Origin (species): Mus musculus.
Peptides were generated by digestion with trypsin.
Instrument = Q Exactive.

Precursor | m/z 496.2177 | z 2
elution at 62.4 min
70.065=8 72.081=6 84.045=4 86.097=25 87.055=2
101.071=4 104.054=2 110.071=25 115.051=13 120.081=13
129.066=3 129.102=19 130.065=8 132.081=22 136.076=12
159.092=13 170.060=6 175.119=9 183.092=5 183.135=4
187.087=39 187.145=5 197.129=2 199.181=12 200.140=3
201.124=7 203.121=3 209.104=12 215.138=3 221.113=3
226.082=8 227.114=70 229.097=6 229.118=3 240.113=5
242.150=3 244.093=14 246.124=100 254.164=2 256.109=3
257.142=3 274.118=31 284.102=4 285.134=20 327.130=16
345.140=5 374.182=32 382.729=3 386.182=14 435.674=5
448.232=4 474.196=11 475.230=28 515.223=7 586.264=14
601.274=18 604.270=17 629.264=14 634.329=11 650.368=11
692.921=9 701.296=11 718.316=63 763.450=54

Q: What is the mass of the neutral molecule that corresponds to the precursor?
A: First m/z − 1.00728, then × 2: 990.421 Da.

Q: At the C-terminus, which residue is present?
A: Alanine, symbol A.

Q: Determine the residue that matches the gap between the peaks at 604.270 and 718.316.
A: It works out to 114.046, which fits asparagine (N) (residue mass 114.043).

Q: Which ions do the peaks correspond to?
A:
- 84.045: imm E-18
- 87.055: imm N
- 110.071: imm H
- 120.081: imm F
- 159.092: imm W
- 209.104: y2-18
- 226.082: internal-NE-18
- 227.114: y2
- 244.093: internal-NE
- 246.124: a2
- 256.109: b2-18
- 257.142: internal-FH-28
- 274.118: b2
- 285.134: internal-FH
- 327.130: internal-NET-18
- 345.140: internal-NET
- 374.182: y3
- 386.182: internal-TFH
- 475.230: y4
- 515.223: internal-ETFH
- 586.264: y5-18
- 604.270: y5
- 718.316: y6

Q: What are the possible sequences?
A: SWNETFHA
Confidence: firm, 99%

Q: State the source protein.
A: ATP synthase peripheral stalk subunit d, mitochondrial (Atp5pd, Q9DCX2), residues 33 to 40.

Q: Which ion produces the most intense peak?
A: m/z 246.124 corresponds to a2, i.e. the first 2 residues (SW), charge 1+, minus CO.